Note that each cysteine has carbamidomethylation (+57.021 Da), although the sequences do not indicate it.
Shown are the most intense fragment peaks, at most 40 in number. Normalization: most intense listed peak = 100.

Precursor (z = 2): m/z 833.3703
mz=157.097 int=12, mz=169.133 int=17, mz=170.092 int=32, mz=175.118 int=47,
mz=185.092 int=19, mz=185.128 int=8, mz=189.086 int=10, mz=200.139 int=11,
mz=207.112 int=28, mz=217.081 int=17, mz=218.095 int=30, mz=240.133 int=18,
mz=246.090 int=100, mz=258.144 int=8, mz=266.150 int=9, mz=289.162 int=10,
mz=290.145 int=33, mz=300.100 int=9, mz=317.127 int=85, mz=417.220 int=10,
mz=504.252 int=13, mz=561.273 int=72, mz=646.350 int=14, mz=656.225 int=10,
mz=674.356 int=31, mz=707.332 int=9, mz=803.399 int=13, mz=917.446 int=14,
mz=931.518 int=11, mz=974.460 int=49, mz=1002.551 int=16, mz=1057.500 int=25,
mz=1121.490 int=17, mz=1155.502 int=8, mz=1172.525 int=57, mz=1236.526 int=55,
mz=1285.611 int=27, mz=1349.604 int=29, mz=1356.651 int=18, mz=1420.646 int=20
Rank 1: NMAIDM[+15.9949]GNEIGSQNR [99%]
Modified residues: oxidation on M6 | Monoisotopic mass: 1664.7247 Da | Intensity explained: 75% | Backbone bonds with an ion: 13 of 14 | Protein: Synaptosomal-associated protein (Q8T3S4) | Order not shown by the fragments: N1-M2
Peak labels: 175.118 = y1, 289.162 = y2, 417.220 = y3, 504.252 = y4, 561.273 = y5, 674.356 = y6, 803.399 = y7, 917.446 = y8, 974.460 = y9, 1121.490 = y10, 1236.526 = y11, 1349.604 = y12, 1420.646 = y13, 246.090 = b2, 317.127 = b3, 1057.500 = y10-CH4SO, 1172.525 = y11-CH4SO, 1285.611 = y12-CH4SO, 1356.651 = y13-CH4SO, 300.100 = b3-NH3, 218.095 = a2, 185.128 = internal-AI, 240.133 = internal-IGS-H2O, 258.144 = internal-IGS

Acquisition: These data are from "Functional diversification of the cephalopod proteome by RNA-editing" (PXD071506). Species in the dataset: Homo sapiens and Doryteuthis pealeii. The digest was prepared with trypsin. Fragmentation by HCD; spectra measured on Orbitrap Exploris 480.